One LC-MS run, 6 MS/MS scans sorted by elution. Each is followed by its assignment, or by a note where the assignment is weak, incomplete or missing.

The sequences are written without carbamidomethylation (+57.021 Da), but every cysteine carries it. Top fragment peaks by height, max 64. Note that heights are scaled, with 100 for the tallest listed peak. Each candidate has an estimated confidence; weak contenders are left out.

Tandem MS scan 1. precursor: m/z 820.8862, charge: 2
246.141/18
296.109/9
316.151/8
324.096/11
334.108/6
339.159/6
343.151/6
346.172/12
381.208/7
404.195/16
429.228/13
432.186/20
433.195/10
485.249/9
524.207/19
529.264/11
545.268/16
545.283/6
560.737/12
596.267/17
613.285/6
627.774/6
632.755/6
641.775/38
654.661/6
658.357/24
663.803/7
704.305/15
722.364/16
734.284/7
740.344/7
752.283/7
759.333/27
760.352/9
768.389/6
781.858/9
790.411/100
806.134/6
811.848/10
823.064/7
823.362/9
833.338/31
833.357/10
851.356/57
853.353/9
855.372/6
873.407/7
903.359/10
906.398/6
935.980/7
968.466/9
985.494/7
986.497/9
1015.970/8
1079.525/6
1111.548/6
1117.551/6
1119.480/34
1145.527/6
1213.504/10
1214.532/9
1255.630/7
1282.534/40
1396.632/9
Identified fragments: 246.141 = y_2 +IN, 790.411 = y_7, 1117.551 = y_10 +PTE, 524.207 = b_4, 851.356 = b_7 +PTE, 1119.480 = b_10 +PGN, 1282.534 = b_11 +Y, 346.172 = b_3-H2O, 704.305 = b_6-H2O, 833.357 = b_7-H2O, 823.362 = a_7, 432.186 = internal PGNY, 545.268 = internal PGNYI, 596.267 = internal PTEPGN, 658.357 = internal PGNYII
Candidate: VTYCPTEPGNYIIN - medium

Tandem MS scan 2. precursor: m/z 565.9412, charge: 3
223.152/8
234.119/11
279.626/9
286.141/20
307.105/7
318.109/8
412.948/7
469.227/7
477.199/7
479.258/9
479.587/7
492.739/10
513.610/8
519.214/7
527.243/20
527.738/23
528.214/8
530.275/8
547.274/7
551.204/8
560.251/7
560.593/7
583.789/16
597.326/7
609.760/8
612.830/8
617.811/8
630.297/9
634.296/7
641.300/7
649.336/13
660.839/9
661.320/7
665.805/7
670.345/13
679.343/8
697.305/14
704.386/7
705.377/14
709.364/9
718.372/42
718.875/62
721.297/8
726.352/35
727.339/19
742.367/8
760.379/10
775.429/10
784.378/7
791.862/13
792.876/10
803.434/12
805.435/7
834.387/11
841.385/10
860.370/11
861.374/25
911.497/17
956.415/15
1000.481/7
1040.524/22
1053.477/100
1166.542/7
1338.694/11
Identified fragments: 727.339 = y_6, 784.378 = y_7 +G, 841.385 = y_8 +G, 956.415 = y_9 +D, 1053.477 = y_10 +P, 527.243 = y_10++, 1166.542 = y_11 +L, 583.789 = y_11++, 641.300 = y_12++ +D, 726.352 = y_14++ +GL, 791.862 = y_15++ +M, 660.839 = b_13++, 286.141 = internal GLD
Candidate: IMGLDLPDGGHLTHGY - high

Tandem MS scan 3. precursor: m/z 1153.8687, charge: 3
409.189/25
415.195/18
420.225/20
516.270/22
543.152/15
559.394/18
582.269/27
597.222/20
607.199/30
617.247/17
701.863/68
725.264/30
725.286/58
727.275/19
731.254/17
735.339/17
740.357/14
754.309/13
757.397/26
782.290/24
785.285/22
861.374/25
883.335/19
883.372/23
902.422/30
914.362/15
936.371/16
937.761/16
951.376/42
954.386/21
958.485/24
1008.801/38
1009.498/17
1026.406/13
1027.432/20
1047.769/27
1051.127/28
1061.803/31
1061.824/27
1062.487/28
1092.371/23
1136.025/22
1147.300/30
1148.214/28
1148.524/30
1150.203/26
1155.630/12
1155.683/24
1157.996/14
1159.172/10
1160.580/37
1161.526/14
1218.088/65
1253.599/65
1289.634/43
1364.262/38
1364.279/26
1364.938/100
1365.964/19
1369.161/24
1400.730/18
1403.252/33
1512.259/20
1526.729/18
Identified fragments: 420.225 = y_4, 757.397 = y_7 +HSL, 1400.730 = y_13, 1160.580 = y_21++, 1218.088 = y_22++ +D, 1253.599 = y_23++ +A, 1061.824 = y_30+++, 597.222 = b_4, 725.264 = b_6 +GA, 782.290 = b_7 +G, 883.335 = b_8 +T, 954.386 = b_9 +A, 516.270 = y_5-NH3, 740.357 = y_7-NH3, 936.371 = b_9-H2O, 409.189 = a_3
Candidate: IYCCGAGTAADTDM(ox)TTQLISSNLELHSLSTGR - fairly high

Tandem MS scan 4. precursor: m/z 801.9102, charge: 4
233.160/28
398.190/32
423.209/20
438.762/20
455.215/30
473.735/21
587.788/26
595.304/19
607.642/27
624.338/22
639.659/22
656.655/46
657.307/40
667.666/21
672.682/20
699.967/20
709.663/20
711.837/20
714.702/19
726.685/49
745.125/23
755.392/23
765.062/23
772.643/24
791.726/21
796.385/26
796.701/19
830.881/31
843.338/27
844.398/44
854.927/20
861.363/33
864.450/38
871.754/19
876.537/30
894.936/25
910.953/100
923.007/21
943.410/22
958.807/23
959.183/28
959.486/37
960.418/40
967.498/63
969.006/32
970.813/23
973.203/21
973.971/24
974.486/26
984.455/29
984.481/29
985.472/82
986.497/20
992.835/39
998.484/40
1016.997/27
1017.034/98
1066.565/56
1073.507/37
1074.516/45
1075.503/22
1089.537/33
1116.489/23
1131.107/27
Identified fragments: 876.537 = y_8, 438.762 = y_8++, 624.338 = y_11++ +SHF, 910.953 = y_16++, 607.642 = y_16+++, 967.498 = y_17++ +L, 1017.034 = y_18++ +V, 1066.565 = y_19++ +V, 844.398 = b_8, 1073.507 = b_10 +TQ, 1074.516 = b_10 13C
Candidate: IVTGTDEQTQVVLNCDALSHFPALLTHPK - fairly high

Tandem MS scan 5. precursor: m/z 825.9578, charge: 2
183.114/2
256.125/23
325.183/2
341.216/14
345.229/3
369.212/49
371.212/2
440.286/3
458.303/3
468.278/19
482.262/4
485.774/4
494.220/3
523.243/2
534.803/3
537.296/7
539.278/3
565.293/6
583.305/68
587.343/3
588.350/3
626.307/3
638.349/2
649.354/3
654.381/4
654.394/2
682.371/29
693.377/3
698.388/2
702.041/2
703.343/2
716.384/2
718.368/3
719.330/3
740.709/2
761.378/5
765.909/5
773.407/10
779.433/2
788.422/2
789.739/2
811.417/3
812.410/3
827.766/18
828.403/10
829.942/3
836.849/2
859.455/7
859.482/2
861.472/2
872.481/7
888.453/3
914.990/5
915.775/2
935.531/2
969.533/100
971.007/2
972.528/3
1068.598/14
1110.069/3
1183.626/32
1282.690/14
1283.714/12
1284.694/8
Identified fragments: 345.229 = y_3 +LGR, 458.303 = y_4 +L, 587.343 = y_5 +E, 716.384 = y_6 +E, 773.407 = y_7 +G, 872.481 = y_8 +V, 969.533 = y_9 +P, 1068.598 = y_10 +V, 534.803 = y_10++, 1183.626 = y_11 +D, 1282.690 = y_12 +V, 698.388 = y_13++ +I, 256.125 = b_3 +(+26)-TGA, 369.212 = b_4 +I, 468.278 = b_5 +V, 583.305 = b_6 +D, 682.371 = b_7 +V, 779.433 = b_8 +P, 935.531 = b_10 +VG, 565.293 = b_6-H2O, 341.216 = a_4, 440.286 = a_5, 654.381 = a_7
Candidate: (+26)-TGAIVDVPVGEELLGR - fairly high

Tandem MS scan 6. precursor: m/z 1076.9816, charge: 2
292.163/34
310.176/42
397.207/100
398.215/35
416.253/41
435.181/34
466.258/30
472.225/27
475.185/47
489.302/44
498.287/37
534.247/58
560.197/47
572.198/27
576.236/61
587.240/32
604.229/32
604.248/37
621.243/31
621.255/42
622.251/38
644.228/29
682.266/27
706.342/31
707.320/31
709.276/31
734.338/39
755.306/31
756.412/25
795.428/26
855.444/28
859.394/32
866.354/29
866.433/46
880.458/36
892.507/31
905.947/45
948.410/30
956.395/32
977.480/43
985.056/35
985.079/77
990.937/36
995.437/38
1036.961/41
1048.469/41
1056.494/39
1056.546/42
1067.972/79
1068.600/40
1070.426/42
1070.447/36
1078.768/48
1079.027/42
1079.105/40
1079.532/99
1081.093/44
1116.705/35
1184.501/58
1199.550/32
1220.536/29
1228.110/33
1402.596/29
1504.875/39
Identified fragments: 310.176 = y_2 +YK, 397.207 = y_3 +S, 755.306 = y_6 +NED, 990.937 = y_17++, 435.181 = b_4, 621.255 = b_6 +DA, 734.338 = b_7 +I, 956.395 = b_9 +AE(na), 1184.501 = b_11 +LD, 1402.596 = y_12-NH3, 292.163 = a_3, 706.342 = a_7, 1067.972 = parent-H2O++
Candidate: TAFDDAIAELDTLNEDSYK plus a sodium ion in place of a proton (+21.982 Da), site not determined - fairly high

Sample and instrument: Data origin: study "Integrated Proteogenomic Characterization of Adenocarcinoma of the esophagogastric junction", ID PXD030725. Sample origin: Homo sapiens. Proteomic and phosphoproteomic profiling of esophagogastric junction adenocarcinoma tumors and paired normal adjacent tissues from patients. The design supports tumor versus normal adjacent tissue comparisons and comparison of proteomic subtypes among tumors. Conditions of this sample: material: esophagogastric junction tissue. Protease for the digest: trypsin. Instrument of acquisition: autoflex.